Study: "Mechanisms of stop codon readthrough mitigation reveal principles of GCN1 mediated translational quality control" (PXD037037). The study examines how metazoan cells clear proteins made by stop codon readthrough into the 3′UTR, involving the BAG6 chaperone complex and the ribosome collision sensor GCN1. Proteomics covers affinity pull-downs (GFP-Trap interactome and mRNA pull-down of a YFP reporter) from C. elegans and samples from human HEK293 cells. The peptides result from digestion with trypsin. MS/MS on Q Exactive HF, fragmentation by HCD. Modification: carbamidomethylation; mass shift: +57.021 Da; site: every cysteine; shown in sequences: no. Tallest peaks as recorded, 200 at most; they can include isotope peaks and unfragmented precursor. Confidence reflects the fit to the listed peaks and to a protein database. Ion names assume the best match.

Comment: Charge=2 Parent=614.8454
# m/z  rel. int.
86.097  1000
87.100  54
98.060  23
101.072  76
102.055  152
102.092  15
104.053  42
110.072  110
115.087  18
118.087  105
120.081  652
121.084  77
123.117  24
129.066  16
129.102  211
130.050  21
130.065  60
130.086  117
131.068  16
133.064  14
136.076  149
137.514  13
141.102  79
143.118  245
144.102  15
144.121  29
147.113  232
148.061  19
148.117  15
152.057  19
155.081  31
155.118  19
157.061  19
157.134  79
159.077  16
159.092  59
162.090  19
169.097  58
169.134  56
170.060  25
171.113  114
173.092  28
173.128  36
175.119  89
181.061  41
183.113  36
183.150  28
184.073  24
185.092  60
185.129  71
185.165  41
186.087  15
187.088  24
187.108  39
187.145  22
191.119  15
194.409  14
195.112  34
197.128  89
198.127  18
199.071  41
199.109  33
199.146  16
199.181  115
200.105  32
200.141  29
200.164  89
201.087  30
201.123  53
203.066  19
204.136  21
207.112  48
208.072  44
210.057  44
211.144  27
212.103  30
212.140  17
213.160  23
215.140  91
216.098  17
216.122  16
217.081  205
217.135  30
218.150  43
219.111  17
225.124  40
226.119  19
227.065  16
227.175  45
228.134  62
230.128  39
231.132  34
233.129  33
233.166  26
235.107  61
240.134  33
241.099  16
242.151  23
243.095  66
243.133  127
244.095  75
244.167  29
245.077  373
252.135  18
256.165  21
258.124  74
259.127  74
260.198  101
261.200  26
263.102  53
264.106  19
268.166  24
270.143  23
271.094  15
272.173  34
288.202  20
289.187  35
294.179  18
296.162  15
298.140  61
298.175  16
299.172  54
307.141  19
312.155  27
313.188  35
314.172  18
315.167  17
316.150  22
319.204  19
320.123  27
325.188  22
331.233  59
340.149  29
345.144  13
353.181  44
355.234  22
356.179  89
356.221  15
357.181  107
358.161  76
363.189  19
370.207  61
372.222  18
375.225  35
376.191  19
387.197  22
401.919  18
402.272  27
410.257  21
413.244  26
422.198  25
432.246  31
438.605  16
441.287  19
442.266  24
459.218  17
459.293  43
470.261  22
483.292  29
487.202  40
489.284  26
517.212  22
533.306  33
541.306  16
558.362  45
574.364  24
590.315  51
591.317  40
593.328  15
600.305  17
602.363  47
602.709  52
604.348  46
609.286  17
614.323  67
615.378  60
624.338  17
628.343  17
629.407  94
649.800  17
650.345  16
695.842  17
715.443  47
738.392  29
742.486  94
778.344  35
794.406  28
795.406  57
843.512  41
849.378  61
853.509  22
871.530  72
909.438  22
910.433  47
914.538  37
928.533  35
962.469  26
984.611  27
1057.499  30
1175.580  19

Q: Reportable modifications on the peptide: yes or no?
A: No, nothing to report.

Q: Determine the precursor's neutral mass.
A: Result 1227.676 Da; calc: (m/z − 1.00728) × 2.

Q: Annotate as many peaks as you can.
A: y1 (147.113) | y2 (260.198) | y3 (331.233) | y4 (459.293) | y5 (558.362) | y6 (629.407) | y7 (742.486) | y8 (871.530) | y9 (984.611) | b2 (245.077) | b3 (358.161) | b4 (487.202) | y1-H2O (129.102) | y1-NH3 (130.086) | y4-NH3 (442.266) | y8-H2O (853.509) | b2-H2O (227.065) | b3-H2O (340.149) | a2 (217.081) | internal-EIA-H2O (296.162) | internal-AVQ (299.172) | internal-QAL (313.188) | internal-EIA (314.172) | internal-LEI (356.221) | internal-AVQA (370.207) | imm(L/I) (86.097) | imm(Q) (101.072) | imm(E) (102.055) | imm(L/I) isotope (87.100) | y1 isotope (148.117) | y2 isotope (261.200)

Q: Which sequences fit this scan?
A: DELEIAVQALK
Confidence: very strong
Likely interfering peptide: GLFDGFGGTDLK/2 at m/z 613.81, with b2 (171.113) | y3 (375.225) | y6 (590.315) | y8 (794.406) | y9 (909.438)